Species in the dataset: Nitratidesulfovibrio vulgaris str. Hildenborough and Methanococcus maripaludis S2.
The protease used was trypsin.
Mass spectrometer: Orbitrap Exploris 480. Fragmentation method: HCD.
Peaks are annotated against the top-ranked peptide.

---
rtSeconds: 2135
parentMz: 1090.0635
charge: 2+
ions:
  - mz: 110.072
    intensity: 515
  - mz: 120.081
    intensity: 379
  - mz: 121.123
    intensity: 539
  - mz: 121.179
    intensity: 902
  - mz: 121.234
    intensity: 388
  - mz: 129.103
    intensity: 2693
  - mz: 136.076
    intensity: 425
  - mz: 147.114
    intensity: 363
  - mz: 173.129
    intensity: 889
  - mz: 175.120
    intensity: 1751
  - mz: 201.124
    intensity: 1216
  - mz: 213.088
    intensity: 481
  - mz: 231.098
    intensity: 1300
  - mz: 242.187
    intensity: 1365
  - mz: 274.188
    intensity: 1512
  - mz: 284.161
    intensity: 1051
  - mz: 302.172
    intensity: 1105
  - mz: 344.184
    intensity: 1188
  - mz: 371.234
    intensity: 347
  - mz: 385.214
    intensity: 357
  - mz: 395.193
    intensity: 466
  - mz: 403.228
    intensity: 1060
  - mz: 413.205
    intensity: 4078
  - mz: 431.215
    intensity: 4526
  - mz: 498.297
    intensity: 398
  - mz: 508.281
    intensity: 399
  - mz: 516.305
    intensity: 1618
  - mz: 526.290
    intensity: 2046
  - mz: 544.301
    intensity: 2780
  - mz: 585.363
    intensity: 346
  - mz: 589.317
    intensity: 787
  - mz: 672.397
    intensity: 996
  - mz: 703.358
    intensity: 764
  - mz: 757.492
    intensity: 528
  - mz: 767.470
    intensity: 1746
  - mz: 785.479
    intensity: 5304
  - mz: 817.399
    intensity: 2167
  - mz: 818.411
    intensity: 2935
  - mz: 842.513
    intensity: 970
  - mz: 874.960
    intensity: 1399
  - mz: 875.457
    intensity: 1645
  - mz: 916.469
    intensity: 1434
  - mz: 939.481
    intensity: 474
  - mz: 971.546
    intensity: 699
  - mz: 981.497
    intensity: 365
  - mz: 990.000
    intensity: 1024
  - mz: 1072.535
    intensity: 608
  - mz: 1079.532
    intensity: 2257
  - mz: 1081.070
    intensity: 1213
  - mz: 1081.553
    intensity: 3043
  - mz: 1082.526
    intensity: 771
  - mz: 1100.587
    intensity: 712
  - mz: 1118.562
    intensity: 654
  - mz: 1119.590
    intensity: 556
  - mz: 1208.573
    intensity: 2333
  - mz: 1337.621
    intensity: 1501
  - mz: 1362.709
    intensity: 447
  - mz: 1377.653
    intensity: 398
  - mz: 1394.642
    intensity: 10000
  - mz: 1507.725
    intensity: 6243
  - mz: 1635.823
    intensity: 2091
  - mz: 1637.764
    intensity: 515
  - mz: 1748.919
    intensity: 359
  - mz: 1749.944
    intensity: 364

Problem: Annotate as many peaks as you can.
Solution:
175.12 y1 +R
274.19 y2 +V
403.23 y3 +E
589.32 y4 +W
703.36 y5 +N
817.40 y6 +N
916.47 y7 +V
1079.53 y8 +Y
1208.57 y9 +E
1337.62 y10 +E
1394.64 y11 +G
1507.73 y12 +L
1635.82 y13 +K
818.41 y13^2+
1748.92 y14 +L
874.96 y14^2+
939.48 y15^2+ +E
990.00 y16^2+ +T
201.12 b2 +SL
302.17 b3 +T
431.22 b4 +E
544.30 b5 +L
672.40 b6 +K
785.48 b7 +L
971.55 b9 +GE
1100.59 b10 +E
1362.71 b12 +YV
981.50 y16-17^2+
284.16 b3-18
413.21 b4-18
526.29 b5-18
767.47 b7-18
173.13 a2
516.31 a5
1081.55 p-17^2+
213.09 internal-TE-18
231.10 internal-TE
242.19 internal-LK
344.18 internal-LTE
136.08 imm(Y)
875.46 y14^2+ isotope

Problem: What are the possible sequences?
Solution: SLTELKLGEEYVNNWEVR - high, 99%